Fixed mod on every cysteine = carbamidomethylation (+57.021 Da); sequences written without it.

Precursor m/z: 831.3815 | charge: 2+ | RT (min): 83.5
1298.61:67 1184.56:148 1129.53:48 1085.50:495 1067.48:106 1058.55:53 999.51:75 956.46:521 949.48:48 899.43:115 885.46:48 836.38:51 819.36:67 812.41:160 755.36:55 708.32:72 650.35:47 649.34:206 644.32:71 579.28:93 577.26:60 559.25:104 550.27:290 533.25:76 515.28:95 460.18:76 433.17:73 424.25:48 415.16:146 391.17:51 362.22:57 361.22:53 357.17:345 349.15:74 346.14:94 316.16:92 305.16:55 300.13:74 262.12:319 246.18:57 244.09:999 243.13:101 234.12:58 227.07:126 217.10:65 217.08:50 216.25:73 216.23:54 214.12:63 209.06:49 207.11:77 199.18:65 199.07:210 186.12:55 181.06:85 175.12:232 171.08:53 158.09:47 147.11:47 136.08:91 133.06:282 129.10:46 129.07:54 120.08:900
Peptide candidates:
1. ESFNVEGSYVGGNFR, probability 99%
Formula: C73H104N20O25; Monoisotopic mass: 1660.7481 Da; Species: Proteus mirabilis; Precursor neutral mass: 1660.748 Da; Order not shown by the fragments: E1-S2, G11-F14
Peak annotations:
175.12,y_1
550.27,y_5
649.34,y_6
812.41,y_7
899.43,y_8
956.46,y_9
1085.50,y_10
1184.56,y_11
1298.61,y_12
217.08,b_2
577.26,b_5
158.09,y_1-NH3
305.16,y_2-NH3
533.25,y_5-NH3
1067.48,y_10-H2O
199.07,b_2-H2O
346.14,b_3-H2O
460.18,b_4-H2O
559.25,b_5-H2O
186.12,NV-CO internal
214.12,NV internal
234.12,FN-CO internal
262.12,FN internal
349.15,SFN internal
120.08,immonium F
136.08,immonium Y
Likely co-fragmented peptide: DQLLENLQEGM(+15.99)EVK (2+, m/z 831.40): y_1 147.11, b_2 244.09, y_2 246.18, b_3 357.17, y_5 579.28, y_6 708.32, y_7 836.38

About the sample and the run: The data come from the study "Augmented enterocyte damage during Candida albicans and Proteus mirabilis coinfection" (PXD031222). The study's record names Candida albicans and Proteus mirabilis HI4320. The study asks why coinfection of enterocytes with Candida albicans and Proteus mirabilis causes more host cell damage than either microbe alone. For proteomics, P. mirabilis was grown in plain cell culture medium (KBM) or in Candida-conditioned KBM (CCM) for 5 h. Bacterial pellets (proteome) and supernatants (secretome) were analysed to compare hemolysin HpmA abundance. Conditions of this sample: strain: HI4320; medium: KBM cell culture medium; treatment: none (unconditioned medium); time: 5 h. The proteins underwent trypsin digestion. For these measurements the instrument was Q Exactive HF.